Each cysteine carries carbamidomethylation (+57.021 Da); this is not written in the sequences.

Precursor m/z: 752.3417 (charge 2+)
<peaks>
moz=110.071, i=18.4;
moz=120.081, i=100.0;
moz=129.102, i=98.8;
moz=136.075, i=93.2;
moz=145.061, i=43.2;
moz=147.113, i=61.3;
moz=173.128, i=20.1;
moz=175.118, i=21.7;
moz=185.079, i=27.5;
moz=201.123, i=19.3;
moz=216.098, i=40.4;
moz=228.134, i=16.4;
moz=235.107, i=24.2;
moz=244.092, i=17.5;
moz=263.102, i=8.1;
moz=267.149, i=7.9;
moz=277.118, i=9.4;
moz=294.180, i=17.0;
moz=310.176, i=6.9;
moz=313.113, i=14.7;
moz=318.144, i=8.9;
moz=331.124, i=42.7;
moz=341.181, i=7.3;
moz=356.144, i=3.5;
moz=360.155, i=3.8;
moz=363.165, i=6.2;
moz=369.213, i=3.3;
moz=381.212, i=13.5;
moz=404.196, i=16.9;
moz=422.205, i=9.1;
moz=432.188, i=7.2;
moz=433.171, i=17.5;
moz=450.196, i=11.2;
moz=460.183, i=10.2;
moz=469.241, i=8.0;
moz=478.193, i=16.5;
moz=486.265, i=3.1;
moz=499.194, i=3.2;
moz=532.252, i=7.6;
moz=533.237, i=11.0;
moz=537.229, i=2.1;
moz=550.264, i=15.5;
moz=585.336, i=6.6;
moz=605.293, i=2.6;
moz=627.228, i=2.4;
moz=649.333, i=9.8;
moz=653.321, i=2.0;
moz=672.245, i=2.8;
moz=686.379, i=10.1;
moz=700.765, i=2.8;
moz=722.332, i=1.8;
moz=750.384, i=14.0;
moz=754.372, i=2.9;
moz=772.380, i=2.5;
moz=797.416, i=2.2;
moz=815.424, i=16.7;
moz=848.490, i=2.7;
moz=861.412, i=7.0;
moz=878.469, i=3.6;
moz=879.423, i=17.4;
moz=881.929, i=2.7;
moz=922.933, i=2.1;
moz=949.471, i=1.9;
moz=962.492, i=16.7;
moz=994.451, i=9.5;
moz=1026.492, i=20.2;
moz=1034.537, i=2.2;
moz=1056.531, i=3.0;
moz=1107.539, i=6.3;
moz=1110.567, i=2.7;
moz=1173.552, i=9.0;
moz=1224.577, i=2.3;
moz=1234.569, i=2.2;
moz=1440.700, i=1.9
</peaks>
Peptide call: SGADFFETVQQM[Oxidation]K
Assignment confidence: 99%
Other contenders: -
Modifications: oxidation on M12
Molecular formula: C65H98N16O23S
Calculated mass: 1502.6711 Da
Mass error: -1.5 ppm
Observed mass: 1502.669 Da
Residues the ladder does not order: S1-G2, Q11-M12
Assigned peaks: {"Imm-F": 120.08, "y1-H2O": 129.10, "b2": 145.06, "y1": 147.11, "internal-TV-CO": 173.13, "internal-TV": 201.12, "b3": 216.10, "internal-VQ": 228.13, "internal-DF-CO": 235.11, "internal-GAD": 244.09, "internal-DF": 263.10, "y2-NH3": 277.12, "b4-H2O": 313.11, "b4": 331.12, "y3-H2O": 404.20, "y3": 422.21, "a5": 450.20, "b5-H2O": 460.18, "b5": 478.19, "y4-CH4SO": 486.27, "y4-H2O": 532.25, "y4-NH3": 533.24, "y4": 550.26, "y5-CH4SO": 585.34, "y5": 649.33, "y6-CH4SO": 686.38, "y6": 750.38, "y7-CH4SO": 815.42, "y7-H2O": 861.41, "y7": 879.42, "y8-CH4SO": 962.49, "y8": 1026.49, "y9": 1173.55}

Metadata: The digest was prepared with trypsin. Mass spectrometer used: Q Exactive HF.